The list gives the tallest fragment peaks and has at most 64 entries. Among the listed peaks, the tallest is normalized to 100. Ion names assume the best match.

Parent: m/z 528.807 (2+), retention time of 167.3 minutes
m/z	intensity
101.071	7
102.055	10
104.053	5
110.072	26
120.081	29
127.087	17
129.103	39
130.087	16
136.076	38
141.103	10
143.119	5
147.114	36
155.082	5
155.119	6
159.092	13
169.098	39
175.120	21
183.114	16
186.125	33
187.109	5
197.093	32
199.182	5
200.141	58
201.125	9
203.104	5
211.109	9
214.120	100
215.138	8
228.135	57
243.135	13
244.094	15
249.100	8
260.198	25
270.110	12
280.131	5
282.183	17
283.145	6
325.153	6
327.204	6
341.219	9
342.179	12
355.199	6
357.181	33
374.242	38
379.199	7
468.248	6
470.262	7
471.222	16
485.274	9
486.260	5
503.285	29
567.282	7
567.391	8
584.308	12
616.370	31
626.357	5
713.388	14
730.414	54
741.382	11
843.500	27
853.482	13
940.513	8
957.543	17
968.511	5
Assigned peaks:
m/z 147.114: y1 +K
m/z 260.198: y2 +L
m/z 374.242: y3 +N
m/z 503.285: y4 +E
m/z 616.370: y5 +L
m/z 730.414: y6 +N
m/z 843.500: y7 +I
m/z 957.543: y8 +N
m/z 214.120: b2 +VN
m/z 327.204: b3 +I
m/z 129.103: y1-H2O
m/z 130.087: y1-NH3
m/z 485.274: y4-H2O
m/z 486.260: y4-NH3
m/z 713.388: y6-NH3
m/z 940.513: y8-NH3
m/z 197.093: b2-NH3
m/z 186.125: a2
m/z 200.141: int. NI-CO
m/z 228.135: int. NI
m/z 243.135: int. LE
m/z 244.094: int. EN
m/z 341.219: int. INL
m/z 342.179: int. NIN
m/z 357.181: int. NLE
m/z 470.262: int. INLE
m/z 471.222: int. NLEN
m/z 102.055: imm(E)
Interpretation: VNINLENLK
Chance of being right: 99%
Close rivals: none
Chemical formula: C46H81N13O15
Bonds covered: 8 of 8
Observed mass: 1055.599 Da

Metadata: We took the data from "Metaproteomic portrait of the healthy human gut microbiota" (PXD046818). Experimental condition: organism: human gut metagenome; material: feces; clinical group: healthy. Digestion was done with trypsin. The fragmentation method was HCD, and the measurements were made on orbitrap.